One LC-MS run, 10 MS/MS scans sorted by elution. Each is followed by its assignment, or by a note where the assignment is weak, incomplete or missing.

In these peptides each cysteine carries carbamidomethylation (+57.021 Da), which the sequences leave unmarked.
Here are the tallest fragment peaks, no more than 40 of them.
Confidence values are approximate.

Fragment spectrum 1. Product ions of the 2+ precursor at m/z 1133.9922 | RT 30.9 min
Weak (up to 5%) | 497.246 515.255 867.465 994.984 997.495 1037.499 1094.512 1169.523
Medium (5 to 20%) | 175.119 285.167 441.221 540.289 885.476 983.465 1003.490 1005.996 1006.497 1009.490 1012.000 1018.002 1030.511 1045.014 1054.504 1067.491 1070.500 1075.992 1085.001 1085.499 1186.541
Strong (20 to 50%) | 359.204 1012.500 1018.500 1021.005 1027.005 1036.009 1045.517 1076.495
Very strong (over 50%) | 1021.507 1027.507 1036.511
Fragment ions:
ion	m/z
y3	359.204
b11-H3PO4	1186.541
b4-H3PO4	441.221
y1	175.119
b5-H3PO4	540.289
parent-H3PO4++	1085.001
y9-H3PO4	885.476
b2	285.167
y9	983.465
y5-H3PO4	515.255
Rank 1: RQSS[Phospho]VTSQSQDVASLSS[Phospho]PSR
Chance of being right: 35%
Also possible: RQS[Phospho]SVTSQSQDVASLSS[Phospho]PSR [20%]; RQSS[Phospho]VTSQSQDVASLS[Phospho]SPSR [5%]; RQSSVTS[Phospho]QSQDVASLSS[Phospho]PSR [5%]
Positional isomers that this scan does not fully resolve.
Measured neutral mass: 2265.970 Da

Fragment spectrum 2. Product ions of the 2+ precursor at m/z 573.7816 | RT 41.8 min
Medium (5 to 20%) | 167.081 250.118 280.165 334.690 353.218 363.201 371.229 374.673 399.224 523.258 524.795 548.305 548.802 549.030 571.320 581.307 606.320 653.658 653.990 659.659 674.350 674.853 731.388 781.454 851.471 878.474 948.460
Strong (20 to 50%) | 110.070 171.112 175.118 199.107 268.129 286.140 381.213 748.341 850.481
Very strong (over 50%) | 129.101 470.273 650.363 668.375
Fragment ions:
ion	m/z
y4	470.273
y6	668.375
y6-H2O	650.363
b2	199.107
b3-H3PO4	268.129
y8-H3PO4	850.481
b4-H3PO4	381.213
a2	171.112
y1	175.118
y6++	334.690
y8	948.460
y9++	523.258
y7	781.454
y5	571.320
parent-H3PO4++	524.795
Rank 1: TPS[Phospho]LPTPPTR
Chance of being right: 50%
Also possible: TPSLPT[Phospho]PPTR [45%]
Positional isomers that this scan does not fully resolve.
Measured neutral mass: 1145.549 Da

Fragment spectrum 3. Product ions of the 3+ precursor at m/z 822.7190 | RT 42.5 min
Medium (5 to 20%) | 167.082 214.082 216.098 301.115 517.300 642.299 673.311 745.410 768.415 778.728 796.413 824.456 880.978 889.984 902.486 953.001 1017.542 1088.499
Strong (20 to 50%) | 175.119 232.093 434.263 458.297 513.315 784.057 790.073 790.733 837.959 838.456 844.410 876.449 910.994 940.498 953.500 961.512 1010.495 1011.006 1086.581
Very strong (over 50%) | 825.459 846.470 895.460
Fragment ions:
ion	m/z
y4	458.297
y8	876.449
y10	1086.581
y7	745.410
b6	673.311
Rank 1: KLNDSDHQSSTS[Phospho]PLMEGTPTIK
Chance of being right: 40%
Also possible: KLNDSDHQSST[Phospho]SPLMEGTPTIK [5%]; KLNDSDHQSS[Phospho]TSPLMEGTPTIK [5%]; KLNDSDHQS[Phospho]STSPLMEGTPTIK [5%]
Positional isomers that this scan does not fully resolve.
Measured neutral mass: 2465.135 Da

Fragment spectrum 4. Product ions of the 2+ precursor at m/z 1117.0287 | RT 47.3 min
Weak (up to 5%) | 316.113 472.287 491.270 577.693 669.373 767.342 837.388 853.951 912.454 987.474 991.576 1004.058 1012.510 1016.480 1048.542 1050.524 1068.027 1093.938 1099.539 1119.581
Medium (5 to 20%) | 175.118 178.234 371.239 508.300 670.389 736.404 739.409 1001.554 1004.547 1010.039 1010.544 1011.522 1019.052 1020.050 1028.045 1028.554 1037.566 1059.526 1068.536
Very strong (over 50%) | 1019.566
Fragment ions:
ion	m/z
y6	670.389
y3	371.239
y1	175.118
parent-H3PO4++ M+1	1068.536
y7-H3PO4	739.409
y14-H3PO4++	736.404
y10-H3PO4	1048.542
b10	1016.480
y7	837.388
parent-H3PO4++	1068.027
y11-H3PO4	1119.581
y4	472.287
Rank 1: GVGVPSS[Phospho]PVRAPPDS[Phospho]PTTPVR
Chance of being right: 75%
Also possible: GVGVPS[Phospho]SPVRAPPDS[Phospho]PTTPVR [15%]
Positional isomers that this scan does not fully resolve.
Measured neutral mass: 2232.043 Da

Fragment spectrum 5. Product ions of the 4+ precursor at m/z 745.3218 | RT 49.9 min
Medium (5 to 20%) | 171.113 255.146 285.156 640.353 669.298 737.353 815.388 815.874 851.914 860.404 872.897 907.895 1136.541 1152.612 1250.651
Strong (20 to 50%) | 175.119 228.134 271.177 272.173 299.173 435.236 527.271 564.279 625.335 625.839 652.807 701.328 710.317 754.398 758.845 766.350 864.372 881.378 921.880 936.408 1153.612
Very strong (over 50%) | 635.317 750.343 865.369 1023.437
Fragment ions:
ion	m/z
y7	865.369
y5	635.317
y9	1023.437
y6	750.343
b8	766.350
y8	936.408
y4	564.279
b14-H3PO4++	710.317
y3	435.236
y2	272.173
b9	881.378
b15-H3PO4++	758.845
b17++	921.880
y1	175.119
y2-NH3	255.146
b17-H3PO4++	872.897
b7	669.298
Rank 1: DPGGRGEPDPERSS[Phospho]PPMLSADDAEYPR
Chance of being right: 80%
Also possible: DPGGRGEPDPERS[Phospho]SPPMLSADDAEYPR [20%]
Positional isomers that this scan does not fully resolve.
Measured neutral mass: 2977.258 Da

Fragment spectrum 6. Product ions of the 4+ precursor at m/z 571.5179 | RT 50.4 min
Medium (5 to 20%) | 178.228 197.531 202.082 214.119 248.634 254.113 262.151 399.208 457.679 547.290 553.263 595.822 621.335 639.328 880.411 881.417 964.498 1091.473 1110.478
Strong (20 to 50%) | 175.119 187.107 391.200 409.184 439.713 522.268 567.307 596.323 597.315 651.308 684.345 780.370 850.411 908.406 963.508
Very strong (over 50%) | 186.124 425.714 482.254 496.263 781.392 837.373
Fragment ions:
ion	m/z
y7	781.392
y4	496.263
b8	837.373
y9-H3PO4++	482.254
y8-H3PO4++	425.714
a2	187.107
b5	522.268
b9	908.406
y7++	391.200
b6	651.308
b4	409.184
y6	684.345
y5	597.315
y11-H3PO4++	567.307
y1	175.119
y8-H3PO4	850.411
y9-H3PO4	963.508
y4++	248.634
y12-H3PO4++	595.822
b12-H2O	1091.473
a9 M+1	881.417
y2	262.151
a9	880.411
internal-SGG	202.082
y3	399.208
y13-H3PO4++	639.328
b3-H2O	254.113
Rank 1: DVGHLEEGASGGLLS[Phospho]PSTPHSR
Chance of being right: 99%
Modified residues: phosphorylation on S15; Measured neutral mass: 2282.042 Da; Order not shown by the fragments: D1-H4, E7-G8, S10-S15

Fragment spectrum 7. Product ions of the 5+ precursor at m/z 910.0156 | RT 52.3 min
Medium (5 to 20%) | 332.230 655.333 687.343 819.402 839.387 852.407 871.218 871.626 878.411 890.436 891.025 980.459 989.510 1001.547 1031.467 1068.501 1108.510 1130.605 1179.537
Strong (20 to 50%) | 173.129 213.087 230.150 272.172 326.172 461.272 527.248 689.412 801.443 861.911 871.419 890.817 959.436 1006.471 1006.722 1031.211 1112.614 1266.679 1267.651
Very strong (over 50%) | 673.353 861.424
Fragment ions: no assignments
Rank 1: no reliable match
Measured neutral mass: 4545.042 Da

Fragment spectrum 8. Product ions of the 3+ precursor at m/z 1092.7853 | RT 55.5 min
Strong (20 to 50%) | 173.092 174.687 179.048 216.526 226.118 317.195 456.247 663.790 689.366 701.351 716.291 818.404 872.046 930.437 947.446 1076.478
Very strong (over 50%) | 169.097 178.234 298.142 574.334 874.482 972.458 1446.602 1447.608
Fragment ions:
ion	m/z
y13-H3PO4 M+1	1447.608
internal-PAE	298.142
y5	574.334
y13-H3PO4	1446.602
y7	818.404
y8	947.446
y6	689.366
y3	317.195
Rank 1: GATPAEDDEDKDIDLFGS[Phospho]DEEEEDKEAAR
Chance of being right: 80%
Also possible: GAT[Phospho]PAEDDEDKDIDLFGSDEEEEDKEAAR [10%]
Positional isomers that this scan does not fully resolve.
Measured neutral mass: 3275.334 Da

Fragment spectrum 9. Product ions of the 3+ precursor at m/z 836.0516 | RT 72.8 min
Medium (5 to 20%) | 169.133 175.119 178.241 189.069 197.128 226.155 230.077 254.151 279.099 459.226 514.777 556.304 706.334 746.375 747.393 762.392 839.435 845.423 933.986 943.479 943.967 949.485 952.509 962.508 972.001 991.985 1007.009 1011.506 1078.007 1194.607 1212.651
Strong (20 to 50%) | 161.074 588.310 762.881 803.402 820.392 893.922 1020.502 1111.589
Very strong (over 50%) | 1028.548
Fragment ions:
ion	m/z
y11	1028.548
y17++	893.922
y9	803.402
y20++	1020.502
a2	161.074
y16++	820.392
y6	588.310
y15++	762.881
y12-H3PO4	1111.589
y19++	991.985
internal-PV-CO	169.133
internal-PVFD	459.226
y21++	1078.007
y1	175.119
b2	189.069
y14++	706.334
internal-PV	197.128
internal-YD	279.099
y11++	514.777
internal-PK	226.155
y12-H3PO4++	556.304
y8	746.375
internal-GPV	254.151
Rank 1: GMYDGPVFDLTTT[Phospho]PKGGTPAGSTR
Chance of being right: 95%
Modified residues: phosphorylation on T13; Measured neutral mass: 2505.133 Da; Order not shown by the fragments: G1-M2, P6-V7, T11-T13, P14-K15, G17-T18, P19-T23

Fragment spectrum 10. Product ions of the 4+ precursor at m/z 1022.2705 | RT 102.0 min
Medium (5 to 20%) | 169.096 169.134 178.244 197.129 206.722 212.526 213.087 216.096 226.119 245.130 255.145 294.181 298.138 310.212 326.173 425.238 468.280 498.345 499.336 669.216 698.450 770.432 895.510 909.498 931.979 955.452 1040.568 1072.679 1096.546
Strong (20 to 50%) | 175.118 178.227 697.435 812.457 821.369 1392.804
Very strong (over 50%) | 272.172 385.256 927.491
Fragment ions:
ion	m/z
y2	272.172
y8	927.491
y3	385.256
y7	812.457
y6	697.435
y1	175.118
y9	1040.568
internal-PD	213.087
internal-LPD	326.173
y4	498.345
internal-PV	197.129
internal-PVL	310.212
internal-PV-CO	169.134
y2-NH3	255.145
b5	468.280
internal-PDIV	425.238
internal-PF	245.130
internal-AP	169.096
Rank 1: SAPVLIHTSKPFLPDIVLT[Phospho]PLSDELS[Phospho]DIDDAQILPR
Chance of being right: 15%
Also possible: SAPVLIHTS[Phospho]KPFLPDIVLT[Phospho]PLSDELSDIDDAQILPR [10%]; SAPVLIHT[Phospho]S[Phospho]KPFLPDIVLTPLSDELSDIDDAQILPR [10%]; SAPVLIHT[Phospho]SKPFLPDIVLT[Phospho]PLSDELSDIDDAQILPR [5%]
Positional isomers that this scan does not fully resolve.
Measured neutral mass: 4085.053 Da

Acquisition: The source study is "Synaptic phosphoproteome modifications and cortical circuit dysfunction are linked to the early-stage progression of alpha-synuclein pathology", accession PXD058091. The analysed material came from Mus musculus. Recorded for this sample: strain: C57; material: sensorimotor cortex homogenate; treatment: monomeric alpha-synuclein (control); time: 3 months post-injection; extract: phosphopeptide enrichment (PolyMAC). Proteins were digested with trypsin. Instrument used: Orbitrap Fusion Lumos. Fragmentation used: HCD.